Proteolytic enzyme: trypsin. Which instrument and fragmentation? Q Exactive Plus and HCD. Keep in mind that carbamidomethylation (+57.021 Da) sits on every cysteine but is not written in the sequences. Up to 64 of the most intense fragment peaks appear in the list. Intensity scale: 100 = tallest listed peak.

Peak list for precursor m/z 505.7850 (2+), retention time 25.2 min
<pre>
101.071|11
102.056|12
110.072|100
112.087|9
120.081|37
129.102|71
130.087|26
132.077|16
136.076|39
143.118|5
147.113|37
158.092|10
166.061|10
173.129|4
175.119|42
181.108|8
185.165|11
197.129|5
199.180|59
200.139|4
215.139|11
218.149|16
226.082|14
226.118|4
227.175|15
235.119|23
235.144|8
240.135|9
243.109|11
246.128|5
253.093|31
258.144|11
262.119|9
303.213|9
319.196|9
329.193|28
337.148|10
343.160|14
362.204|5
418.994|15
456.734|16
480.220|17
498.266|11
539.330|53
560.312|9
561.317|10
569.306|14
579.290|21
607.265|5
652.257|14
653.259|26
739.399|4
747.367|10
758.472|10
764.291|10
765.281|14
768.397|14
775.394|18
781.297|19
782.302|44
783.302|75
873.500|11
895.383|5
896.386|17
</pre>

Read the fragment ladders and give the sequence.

The precursor's neutral mass is 1009.555 Da, given m/z 505.7850 and charge 2+.

With water plus a proton (19.018) as the starting point, the y ladder from the C-terminus reads:
y1 147.113: +128.095 = K
y2 218.149: +71.036 = A
y3 319.196: +101.047 = T
y ion 758.472: +439.276 = a gap (residues unknown)
y ion 873.500: +115.028 = D
Beyond the last y ion, up to the whole peptide (MH+): 137.06 = H

b ions in order from the N-terminus, measured from a proton (1.007):
b2 253.093: +252.086 = a gap consistent with D + H
b4 480.220: +227.127 = a gap consistent with A + R, or L/I + N, or Q + V
b5 579.290: +99.070 = V

Between the cleavages of b 579.290 and y 319.196, by the precursor mass: 113.08 = L/I

Together the steps give HD(227.127 Da)VLTAK, with each open stretch written as its mass. L stands for leucine or isoleucine, which have the same mass.

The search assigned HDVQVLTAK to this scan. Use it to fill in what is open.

VQ accounts for the 227.127 gap (calc. 227.127).
Total: 1009.556 Da calculated, 1009.555 Da from the precursor.

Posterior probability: 0.99
Interpreted peaks: immonium Q 101.071, immonium H 110.072, y1-H2O 129.102, y1-NH3 130.087, y1 147.113, y2-H2O 200.139, y2 218.149, b2 253.093, y3 319.196, internal DVQ 343.160, b4 480.220, b5 579.290, y7 758.472, y8 873.500